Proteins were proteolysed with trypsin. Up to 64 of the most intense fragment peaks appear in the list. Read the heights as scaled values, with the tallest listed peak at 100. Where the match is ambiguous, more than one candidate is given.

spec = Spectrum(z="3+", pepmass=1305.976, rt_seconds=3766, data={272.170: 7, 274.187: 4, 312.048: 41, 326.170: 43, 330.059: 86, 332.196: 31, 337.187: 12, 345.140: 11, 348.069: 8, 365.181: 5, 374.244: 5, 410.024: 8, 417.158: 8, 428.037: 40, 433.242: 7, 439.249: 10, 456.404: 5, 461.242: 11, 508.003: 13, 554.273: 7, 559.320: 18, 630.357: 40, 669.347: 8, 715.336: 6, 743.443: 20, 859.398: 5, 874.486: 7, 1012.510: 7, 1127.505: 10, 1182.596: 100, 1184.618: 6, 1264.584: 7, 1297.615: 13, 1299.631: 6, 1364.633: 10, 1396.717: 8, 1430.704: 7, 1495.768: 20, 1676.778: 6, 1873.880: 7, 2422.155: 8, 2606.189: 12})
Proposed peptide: FLAETDQGPVPVEITEVEDDHVVVDGNHMLAGQNLK 90%
Formula: C170H267N45O59S
Monoisotopic mass: 3914.8996 Da
Bond coverage: 11 of 35
Stretches of unproven order: F1-A3, T5-V22, G26-H28, G32-Q33, N34-K36
Assigned peaks:
374.244,y3
559.320,y5
630.357,y6
743.443,y7
874.486,y8
1182.596,y11
1297.615,y12
1396.717,y13
1495.768,y14
332.196,b3
461.242,b4
433.242,a4
326.170,int. PVE
345.140,int. TDQ
669.347,int. PVEITE